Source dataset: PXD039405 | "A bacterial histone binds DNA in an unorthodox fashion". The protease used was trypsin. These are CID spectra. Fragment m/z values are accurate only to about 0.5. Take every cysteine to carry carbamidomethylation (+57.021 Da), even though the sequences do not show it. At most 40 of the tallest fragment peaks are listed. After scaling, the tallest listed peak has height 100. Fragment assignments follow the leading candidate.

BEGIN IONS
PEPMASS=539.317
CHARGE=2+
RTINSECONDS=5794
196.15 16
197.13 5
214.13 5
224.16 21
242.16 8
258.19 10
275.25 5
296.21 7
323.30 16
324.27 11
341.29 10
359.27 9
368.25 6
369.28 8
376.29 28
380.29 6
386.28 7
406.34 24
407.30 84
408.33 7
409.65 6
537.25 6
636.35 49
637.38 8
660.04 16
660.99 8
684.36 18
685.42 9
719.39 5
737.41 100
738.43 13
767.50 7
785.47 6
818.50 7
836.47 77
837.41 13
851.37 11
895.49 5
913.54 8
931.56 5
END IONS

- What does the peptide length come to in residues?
  Length: 9 residues.

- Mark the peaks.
  275.25,y2 +QK
376.29,y3 +T
636.35,y5 +IF
737.41,y6 +T
369.28,y6^2
836.47,y7 +V
242.16,b2 +QL
341.29,b3 +V
258.19,y2-NH3
359.27,y3-NH3
719.39,y6-H2O
818.50,y7-H2O
224.16,b2-H2O
323.30,b3-H2O
537.25,b5-H2O
684.36,b6-H2O
785.47,b7-H2O
913.54,b8-H2O
214.13,a2
637.38,y5+i
738.43,y6+i
837.41,y7+i

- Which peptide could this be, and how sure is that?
  QLVTIFTQK (prob. 0.99)

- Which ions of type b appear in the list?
  b2 and b3.

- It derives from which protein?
  General secretory pathway protein K (Bd1587, Q6MMN9, Bdellovibrio bacteriovorus), residues 141 to 149.

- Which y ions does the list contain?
  y2, y3, y5, y6 and y7.